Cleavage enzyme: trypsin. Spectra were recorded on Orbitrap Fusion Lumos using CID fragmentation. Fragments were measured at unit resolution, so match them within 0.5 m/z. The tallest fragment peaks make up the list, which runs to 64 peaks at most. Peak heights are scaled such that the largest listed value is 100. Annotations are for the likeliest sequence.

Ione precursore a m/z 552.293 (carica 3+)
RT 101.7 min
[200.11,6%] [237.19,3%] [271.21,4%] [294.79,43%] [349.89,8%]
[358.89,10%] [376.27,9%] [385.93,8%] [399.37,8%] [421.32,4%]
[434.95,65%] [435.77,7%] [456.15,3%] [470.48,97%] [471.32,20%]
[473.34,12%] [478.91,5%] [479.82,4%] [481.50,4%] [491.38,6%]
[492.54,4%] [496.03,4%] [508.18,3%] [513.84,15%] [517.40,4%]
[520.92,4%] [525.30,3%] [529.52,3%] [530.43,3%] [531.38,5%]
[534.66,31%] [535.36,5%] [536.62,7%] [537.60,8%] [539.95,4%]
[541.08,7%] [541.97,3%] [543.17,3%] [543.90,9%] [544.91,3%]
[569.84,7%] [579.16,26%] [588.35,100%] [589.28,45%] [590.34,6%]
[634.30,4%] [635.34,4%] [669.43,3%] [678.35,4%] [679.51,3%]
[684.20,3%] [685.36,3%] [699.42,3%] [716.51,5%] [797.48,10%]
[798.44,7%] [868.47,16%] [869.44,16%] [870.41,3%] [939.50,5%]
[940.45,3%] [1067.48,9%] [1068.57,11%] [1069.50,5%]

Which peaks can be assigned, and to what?
376.27 -> y1 +K[TMT6plex], 491.38 -> y2 +D, 588.35 -> y3 +P, 294.79 -> y3++, 716.51 -> y4 +Q, 358.89 -> y4++, 634.30 -> b3 +[TMT6plex]-C[Carbamidomethyl]PF, 797.48 -> b4 +Y, 868.47 -> b5 +A, 434.95 -> b5++, 939.50 -> b6 +A, 470.48 -> b6++, 1067.48 -> b7 +Q, 534.66 -> b7++, 473.34 -> y2-H2O, 699.42 -> y4-NH3, 525.30 -> b7-H2O++, 589.28 -> y3 isotope, 940.45 -> b6 isotope

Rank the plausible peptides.
1. [TMT6plex]-C[Carbamidomethyl]PFYAAQPDK[TMT6plex] | almost certain

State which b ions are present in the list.
b3, b4, b5, b6 and b7.

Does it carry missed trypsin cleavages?
No, none.

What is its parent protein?
Heme oxygenase 2 (Hmox2, O70252), residues 264 to 273.